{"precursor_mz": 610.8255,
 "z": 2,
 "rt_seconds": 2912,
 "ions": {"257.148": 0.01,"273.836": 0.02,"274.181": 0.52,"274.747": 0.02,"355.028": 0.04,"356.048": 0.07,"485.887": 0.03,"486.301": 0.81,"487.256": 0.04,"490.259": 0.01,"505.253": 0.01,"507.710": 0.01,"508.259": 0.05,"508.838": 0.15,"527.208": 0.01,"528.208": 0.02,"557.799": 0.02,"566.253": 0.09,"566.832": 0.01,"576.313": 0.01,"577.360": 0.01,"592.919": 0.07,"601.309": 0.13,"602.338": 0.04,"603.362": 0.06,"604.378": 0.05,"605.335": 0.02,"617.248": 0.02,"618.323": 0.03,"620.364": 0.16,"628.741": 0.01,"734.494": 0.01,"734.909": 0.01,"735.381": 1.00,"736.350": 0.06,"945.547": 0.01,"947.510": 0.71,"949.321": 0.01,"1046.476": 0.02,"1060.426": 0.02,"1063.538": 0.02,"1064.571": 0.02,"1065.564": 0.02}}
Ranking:
#1 (+304.21)-SLDDPDVR - 90%
Modified residues: a TMTpro tag on the N-terminus | Chemical formula: C45[13C]7H86N12[15N]2O19 | Calculated mass: 1219.6369 Da | Error: -0.4 ppm | Precursor neutral mass: 1219.636 Da | Order not fixed by the main ion series: S1-D3, P5-D6, V7-R8
Matched peaks:
- b4+, 735.381
- y2+, 274.181
- b3+, 620.364
- y5+, 601.309
- b3-H2O+, 602.338

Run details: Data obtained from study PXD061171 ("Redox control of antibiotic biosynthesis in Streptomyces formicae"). The sample was prepared from Streptomyces formicae. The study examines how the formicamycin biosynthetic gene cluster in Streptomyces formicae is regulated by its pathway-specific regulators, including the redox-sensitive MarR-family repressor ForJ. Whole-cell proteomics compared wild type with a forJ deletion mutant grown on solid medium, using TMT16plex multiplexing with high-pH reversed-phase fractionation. Recorded for this sample: material: whole-cell biomass; medium: SFM agar; time: 5 days growth. The protease used was trypsin. The instrument was Orbitrap Eclipse, and the fragmentation method was CID.